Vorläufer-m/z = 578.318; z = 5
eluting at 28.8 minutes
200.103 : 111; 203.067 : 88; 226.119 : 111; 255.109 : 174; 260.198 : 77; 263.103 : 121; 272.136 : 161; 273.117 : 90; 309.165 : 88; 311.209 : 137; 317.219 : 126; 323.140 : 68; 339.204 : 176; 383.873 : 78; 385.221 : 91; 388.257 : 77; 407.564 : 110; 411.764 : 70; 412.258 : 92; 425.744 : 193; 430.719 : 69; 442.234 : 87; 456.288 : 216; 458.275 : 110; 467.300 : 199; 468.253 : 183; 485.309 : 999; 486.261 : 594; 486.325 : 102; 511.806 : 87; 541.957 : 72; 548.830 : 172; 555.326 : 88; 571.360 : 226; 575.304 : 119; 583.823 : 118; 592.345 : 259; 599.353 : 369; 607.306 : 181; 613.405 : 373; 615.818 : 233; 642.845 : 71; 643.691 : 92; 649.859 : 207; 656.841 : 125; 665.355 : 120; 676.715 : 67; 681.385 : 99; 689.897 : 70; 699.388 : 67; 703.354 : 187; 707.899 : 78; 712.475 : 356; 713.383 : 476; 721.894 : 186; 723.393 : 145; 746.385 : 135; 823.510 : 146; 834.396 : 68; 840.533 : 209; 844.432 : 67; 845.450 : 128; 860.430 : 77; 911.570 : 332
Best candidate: DRLTINM(ox)VDRVLFDSGQAQVKPAGLK
Estimated confidence: firm, 99%
Explained intensity: 65% | Bond coverage: 19 of 25
Annotation: 260.198 (y2); 317.219 (y3); 388.257 (y4); 485.309 (y5); 613.405 (y6); 712.475 (y7); 840.533 (y8); 911.570 (y9); 456.288 (y9++); 548.830 (y11++); 592.345 (y12++); 649.859 (y13++); 723.393 (y14++); 643.691 (y18+++); 676.715 (y19+++); 272.136 (b2); 385.221 (b3); 599.353 (b5); 860.430 (b7); 430.719 (b7++); 615.818 (b10++); 665.355 (b11++); 721.894 (b12++); 823.510 (y8-NH3); 412.258 (y8-NH3++); 511.806 (y10-NH3++); 255.109 (b2-NH3); 468.253 (b4-H2O); 607.306 (b10-NH3++); 656.841 (b11-NH3++); 844.432 (b14-NH3++); 571.360 (a5); 200.103 (int. QA); 203.067 (int. DS); 226.119 (int. PAG); 263.103 (int. FD); 339.204 (int. PAGL)

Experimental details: Organism: Nitrospira moscoviensis. Recorded for this sample: strain: M-1; genome: NZ_CP011801.1; material: cells; medium: NOB mineral salts medium with nitrite; setting: membrane bioreactor, steady state; extract: membrane protein fraction (DDM solubilised). Digested with trypsin. Data acquired on Q Exactive.